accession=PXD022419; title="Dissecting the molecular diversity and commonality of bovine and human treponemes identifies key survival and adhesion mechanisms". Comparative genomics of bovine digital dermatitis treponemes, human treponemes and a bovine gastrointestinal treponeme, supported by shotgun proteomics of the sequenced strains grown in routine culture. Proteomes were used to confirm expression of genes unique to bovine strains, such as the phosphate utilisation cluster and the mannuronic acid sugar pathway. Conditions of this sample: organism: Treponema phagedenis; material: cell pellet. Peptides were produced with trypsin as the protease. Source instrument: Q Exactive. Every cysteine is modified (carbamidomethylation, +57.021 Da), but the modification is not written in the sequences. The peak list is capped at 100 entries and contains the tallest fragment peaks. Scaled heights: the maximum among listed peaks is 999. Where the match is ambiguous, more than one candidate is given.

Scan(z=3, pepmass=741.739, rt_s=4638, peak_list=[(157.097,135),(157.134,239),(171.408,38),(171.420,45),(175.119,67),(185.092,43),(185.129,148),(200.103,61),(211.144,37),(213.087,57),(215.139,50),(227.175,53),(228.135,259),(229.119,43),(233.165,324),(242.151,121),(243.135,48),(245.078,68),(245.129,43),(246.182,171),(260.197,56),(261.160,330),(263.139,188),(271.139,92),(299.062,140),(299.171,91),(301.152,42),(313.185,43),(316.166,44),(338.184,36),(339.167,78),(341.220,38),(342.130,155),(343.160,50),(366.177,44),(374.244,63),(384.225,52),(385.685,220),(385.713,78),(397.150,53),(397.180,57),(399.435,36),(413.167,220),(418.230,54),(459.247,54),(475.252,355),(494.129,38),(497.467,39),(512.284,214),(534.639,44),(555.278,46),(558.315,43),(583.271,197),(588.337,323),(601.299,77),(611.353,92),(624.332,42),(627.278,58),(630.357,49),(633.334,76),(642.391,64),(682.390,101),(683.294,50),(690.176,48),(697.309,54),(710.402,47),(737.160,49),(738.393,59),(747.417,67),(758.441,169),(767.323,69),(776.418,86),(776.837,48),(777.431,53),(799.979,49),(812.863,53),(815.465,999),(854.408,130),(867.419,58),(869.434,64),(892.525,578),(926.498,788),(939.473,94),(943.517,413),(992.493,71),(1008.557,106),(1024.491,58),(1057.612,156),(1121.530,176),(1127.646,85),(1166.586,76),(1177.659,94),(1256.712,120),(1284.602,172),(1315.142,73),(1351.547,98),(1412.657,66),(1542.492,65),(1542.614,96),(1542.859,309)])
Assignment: FLLLDEPFAGIDPIAVHDIK (good)
Theoretical neutral mass: 2222.1987 Da | Intensity explained: 16% | Bond coverage: 8 of 19 | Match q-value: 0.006 | Measured neutral mass: 2222.195 Da
Annotation:
ion	m/z
y2	260.20
y4	512.28
y5	611.35
y6	682.39
y8	892.53
y11	1177.66
b2	261.16
b3	374.24
y14-NH3^2+	738.39
a2	233.17